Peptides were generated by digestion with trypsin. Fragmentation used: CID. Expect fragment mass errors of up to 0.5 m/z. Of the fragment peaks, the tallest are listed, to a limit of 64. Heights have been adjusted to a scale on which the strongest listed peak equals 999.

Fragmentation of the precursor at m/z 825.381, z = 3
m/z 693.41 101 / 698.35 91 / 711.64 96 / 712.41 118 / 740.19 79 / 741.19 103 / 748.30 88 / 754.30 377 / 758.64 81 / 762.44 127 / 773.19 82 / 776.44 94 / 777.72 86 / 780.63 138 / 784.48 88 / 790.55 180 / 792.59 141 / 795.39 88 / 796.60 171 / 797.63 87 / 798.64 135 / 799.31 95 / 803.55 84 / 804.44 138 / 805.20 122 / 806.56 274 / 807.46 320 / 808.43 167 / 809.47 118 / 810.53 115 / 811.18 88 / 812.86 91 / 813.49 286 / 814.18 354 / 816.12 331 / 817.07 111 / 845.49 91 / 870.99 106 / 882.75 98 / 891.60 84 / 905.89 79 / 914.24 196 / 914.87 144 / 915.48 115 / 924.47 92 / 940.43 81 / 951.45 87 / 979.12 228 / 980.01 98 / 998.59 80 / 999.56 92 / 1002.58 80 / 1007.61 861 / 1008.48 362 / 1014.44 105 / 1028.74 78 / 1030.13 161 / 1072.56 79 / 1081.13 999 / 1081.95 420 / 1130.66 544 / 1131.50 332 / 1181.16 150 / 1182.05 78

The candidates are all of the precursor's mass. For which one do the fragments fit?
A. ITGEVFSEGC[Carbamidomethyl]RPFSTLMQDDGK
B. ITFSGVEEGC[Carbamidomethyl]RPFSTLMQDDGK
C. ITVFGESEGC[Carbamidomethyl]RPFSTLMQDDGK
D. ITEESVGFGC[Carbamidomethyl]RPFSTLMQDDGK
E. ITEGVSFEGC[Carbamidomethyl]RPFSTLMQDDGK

Candidate C, ITVFGESEGC[Carbamidomethyl]RPFSTLMQDDGK.

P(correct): 0.99
Fragment assignments:
693.41  y6
741.19  b13(2+)
754.30  y20(3+)
784.48  b14(2+)
806.56  y14(2+) or y7
870.99  y15(2+)
891.60  b16(2+)
979.12  y17(2+)
998.59  y18-18(2+)
1007.61  y18(2+)
1081.13  y19(2+)
1130.66  y20(2+)
1181.16  y21(2+)